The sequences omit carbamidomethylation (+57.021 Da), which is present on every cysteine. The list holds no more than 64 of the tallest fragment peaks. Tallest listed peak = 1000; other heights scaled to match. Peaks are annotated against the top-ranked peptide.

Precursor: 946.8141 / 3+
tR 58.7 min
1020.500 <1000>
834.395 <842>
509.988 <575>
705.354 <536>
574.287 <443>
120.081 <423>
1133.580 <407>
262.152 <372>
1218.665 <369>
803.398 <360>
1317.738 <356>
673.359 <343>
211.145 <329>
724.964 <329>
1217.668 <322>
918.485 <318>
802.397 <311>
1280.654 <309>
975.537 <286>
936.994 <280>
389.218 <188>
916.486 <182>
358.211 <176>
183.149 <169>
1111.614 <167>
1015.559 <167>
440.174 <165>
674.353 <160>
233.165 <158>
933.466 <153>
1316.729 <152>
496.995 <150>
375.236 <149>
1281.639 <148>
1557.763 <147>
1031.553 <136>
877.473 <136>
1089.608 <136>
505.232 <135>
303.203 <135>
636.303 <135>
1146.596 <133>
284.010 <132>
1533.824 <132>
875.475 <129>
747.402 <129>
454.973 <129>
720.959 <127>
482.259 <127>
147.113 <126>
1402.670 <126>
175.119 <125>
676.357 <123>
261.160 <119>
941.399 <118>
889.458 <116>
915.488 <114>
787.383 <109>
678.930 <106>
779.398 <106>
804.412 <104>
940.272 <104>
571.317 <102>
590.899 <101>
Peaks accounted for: 175.119 (y1 +R), 262.152 (y2 +S), 505.232 (y4 +EN), 705.354 (y6 +SI), 834.395 (y7 +E), 933.466 (y8 +V), 1020.500 (y9 +S), 1133.580 (y10 +I), 1280.654 (y11 +F), 261.160 (b2 +FL), 389.218 (b3 +Q), 676.357 (b5 +WT), 918.485 (b7 +EL), 1031.553 (b8 +L), 1146.596 (b9 +D), 787.383 (b6-H2O), 233.165 (a2), 120.081 (imm F)
Top hit: FLQWTELLDPTNVFISVESIENSR picked at isotope +1
Match probability: 0.45
Alternatives: FLQWTELLDPTN(+0.98)VFISVESIENSR - 0.40
Protein match: Sideroflexin-4 (SFXN4, Q6P4A7) | Residues: 43-66 | Protein's organism: Homo sapiens | Measured neutral mass: 2837.420 Da (M+1 peak)

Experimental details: Biological source: Homo sapiens. Enzymatic digestion was performed using trypsin. Fragmentation = HCD.